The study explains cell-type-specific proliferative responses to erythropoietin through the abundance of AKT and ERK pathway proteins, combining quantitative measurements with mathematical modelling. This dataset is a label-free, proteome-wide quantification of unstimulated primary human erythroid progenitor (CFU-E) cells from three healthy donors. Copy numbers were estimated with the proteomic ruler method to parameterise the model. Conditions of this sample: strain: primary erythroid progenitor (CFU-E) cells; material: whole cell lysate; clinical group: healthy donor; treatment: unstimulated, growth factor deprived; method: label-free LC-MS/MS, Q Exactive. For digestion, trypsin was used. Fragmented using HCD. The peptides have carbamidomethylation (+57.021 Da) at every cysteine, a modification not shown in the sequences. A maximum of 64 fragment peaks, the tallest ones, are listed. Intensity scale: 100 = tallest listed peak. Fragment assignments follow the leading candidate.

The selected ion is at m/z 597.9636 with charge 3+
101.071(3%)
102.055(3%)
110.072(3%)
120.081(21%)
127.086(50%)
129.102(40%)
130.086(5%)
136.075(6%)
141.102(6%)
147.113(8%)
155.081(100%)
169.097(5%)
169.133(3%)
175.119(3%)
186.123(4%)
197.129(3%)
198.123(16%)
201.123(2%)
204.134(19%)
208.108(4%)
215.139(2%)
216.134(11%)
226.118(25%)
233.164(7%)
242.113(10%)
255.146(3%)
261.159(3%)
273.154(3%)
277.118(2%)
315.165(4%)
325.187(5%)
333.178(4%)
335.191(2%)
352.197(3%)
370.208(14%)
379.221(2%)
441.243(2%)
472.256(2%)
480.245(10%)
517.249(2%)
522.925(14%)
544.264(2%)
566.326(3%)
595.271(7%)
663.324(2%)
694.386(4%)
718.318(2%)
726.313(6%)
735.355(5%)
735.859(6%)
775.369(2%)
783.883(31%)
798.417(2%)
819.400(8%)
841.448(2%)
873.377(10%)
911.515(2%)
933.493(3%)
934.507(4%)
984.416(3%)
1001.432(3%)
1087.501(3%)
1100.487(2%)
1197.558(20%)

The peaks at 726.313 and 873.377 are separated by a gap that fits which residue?
Taking the difference yields 147.064, in agreement with phenylalanine (F), residue mass 147.068.

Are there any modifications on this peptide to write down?
The answer is no.

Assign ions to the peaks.
147.113: y_1; 204.134: y_2; 333.178: y_3; 480.245: y_4; 595.271: y_5; 726.313: y_6; 873.377: y_7; 1001.432: y_8; 1197.558: y_10; 663.324: y_11++; 735.355: y_13++; 783.883: y_14++; 522.925: y_14+++; 819.400: y_15++; 155.081: b_2; 226.118: b_3; 129.102: y_1-H2O; 130.086: y_1-NH3; 186.123: y_2-H2O; 315.165: y_3-H2O; 984.416: y_8-NH3; 775.369: y_14-NH3++; 208.108: b_3-H2O; 127.086: a_2; 198.123: a_3; 141.102: internal PA-CO; 169.097: internal PA; 169.133: internal PV-CO; 197.129: internal PV; 216.134: internal SK; 242.113: internal PGS; 255.146: internal GSK-H2O; 273.154: internal GSK; 277.118: internal FE; 325.187: internal PVQ; 370.208: internal PGSK; 472.256: internal PVQF; 566.326: internal PGSKPV; 718.318: internal PVQFMD; 101.071: imm(Q); 102.055: imm(E); 120.081: imm(F); 735.859: y_13++ 13C

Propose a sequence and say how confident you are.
{"GPAPGSKPVQFMDFEGK": "99%"}